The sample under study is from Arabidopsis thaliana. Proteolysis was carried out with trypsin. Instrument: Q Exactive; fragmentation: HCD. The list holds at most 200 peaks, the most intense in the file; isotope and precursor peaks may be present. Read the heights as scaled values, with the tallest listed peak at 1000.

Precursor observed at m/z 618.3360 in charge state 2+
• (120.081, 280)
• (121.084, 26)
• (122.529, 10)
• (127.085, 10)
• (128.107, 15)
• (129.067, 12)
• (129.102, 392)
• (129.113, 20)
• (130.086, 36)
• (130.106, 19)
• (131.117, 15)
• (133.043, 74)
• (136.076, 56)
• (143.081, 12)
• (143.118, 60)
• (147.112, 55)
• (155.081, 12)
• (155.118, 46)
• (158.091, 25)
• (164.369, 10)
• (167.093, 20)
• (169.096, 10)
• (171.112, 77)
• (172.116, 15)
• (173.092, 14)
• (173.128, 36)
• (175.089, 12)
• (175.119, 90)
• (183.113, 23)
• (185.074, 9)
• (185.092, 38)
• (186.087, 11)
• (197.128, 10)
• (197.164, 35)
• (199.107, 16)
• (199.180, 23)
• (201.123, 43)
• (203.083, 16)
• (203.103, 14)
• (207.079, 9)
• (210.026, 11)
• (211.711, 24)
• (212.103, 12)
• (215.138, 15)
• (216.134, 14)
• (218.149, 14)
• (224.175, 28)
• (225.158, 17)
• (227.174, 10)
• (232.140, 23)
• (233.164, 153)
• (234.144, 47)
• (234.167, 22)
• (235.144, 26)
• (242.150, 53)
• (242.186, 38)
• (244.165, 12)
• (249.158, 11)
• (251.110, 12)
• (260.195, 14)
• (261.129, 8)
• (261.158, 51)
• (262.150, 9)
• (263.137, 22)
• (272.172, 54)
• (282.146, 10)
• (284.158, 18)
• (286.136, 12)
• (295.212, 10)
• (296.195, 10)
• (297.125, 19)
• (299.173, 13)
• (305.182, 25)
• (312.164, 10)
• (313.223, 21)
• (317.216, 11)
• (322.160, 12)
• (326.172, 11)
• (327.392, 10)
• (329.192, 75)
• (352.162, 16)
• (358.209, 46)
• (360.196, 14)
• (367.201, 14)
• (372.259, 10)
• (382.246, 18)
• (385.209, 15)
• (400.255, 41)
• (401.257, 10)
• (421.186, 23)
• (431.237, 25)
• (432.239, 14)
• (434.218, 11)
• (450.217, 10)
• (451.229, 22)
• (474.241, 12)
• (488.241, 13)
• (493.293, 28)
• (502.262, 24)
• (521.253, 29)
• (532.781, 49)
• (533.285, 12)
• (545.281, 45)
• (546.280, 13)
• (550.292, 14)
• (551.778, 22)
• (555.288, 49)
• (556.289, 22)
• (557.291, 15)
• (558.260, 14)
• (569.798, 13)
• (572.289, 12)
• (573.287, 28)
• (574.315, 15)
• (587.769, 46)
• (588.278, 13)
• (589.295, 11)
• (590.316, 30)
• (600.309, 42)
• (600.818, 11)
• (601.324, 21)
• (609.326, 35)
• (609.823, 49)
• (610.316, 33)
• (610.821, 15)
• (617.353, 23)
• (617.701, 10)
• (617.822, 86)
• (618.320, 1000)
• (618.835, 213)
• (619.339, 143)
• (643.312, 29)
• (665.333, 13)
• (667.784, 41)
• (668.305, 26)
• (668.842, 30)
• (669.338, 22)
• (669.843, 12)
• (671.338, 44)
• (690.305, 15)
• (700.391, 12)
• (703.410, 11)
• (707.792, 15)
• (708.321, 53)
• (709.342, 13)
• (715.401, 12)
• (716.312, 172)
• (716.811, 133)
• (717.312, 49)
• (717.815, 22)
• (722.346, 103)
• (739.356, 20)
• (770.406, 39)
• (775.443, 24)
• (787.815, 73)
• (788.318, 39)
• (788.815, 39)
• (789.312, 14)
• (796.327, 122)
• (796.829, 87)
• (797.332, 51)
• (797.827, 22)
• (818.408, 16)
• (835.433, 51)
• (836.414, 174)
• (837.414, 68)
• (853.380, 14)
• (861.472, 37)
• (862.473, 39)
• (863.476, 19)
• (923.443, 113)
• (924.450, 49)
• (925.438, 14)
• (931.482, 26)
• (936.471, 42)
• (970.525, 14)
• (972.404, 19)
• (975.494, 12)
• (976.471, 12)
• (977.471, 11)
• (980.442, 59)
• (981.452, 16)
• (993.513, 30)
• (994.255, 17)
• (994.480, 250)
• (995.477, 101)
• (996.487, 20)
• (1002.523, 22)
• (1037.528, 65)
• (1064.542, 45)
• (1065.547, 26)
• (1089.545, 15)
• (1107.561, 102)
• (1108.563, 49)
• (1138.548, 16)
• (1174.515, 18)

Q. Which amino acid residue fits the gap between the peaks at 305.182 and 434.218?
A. The residue mass of glutamate (E) is 129.043, which matches the gap of 129.036.

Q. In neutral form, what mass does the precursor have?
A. Mass (neutral) 1234.657 Da, computed as (m/z − 1.00728) × 2.

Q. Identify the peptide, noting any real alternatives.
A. KLASPAFSEASK (confidence 99%)

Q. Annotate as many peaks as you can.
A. 120.081 is immonium F | 121.084 is immonium F M+1 | 129.102 is y1-H2O | 130.086 is y1-NH3 | 130.106 is y1-H2O M+1 | 147.112 is y1 | 216.134 is y2-H2O | 224.175 is b2-H2O | 225.158 is b2-NH3 | 234.144 is y2 | 242.186 is b2 | 295.212 is b3-H2O | 296.195 is b3-NH3 | 305.182 is y3 | 313.223 is b3 | 358.209 is b7++ | 372.259 is a4 | 382.246 is b4-H2O | 400.255 is b4 | 401.257 is b4 M+1 | 434.218 is y4 | 521.253 is y5 | 545.281 is b11++ | 609.326 is precursor-H2O++ | 609.823 is precursor-NH3++ | 739.356 is y7 | 818.408 is y8-H2O | 836.414 is y8 | 837.414 is y8 M+1 | 923.443 is y9 | 924.450 is y9 M+1 | 931.482 is b9 | 976.471 is y10-H2O | 977.471 is y10-H2O M+1 | 994.480 is y10 | 995.477 is y10 M+1 | 996.487 is y10 M+2 | 1002.523 is b10 | 1089.545 is b11 | 1107.561 is y11 | 1108.563 is y11 M+1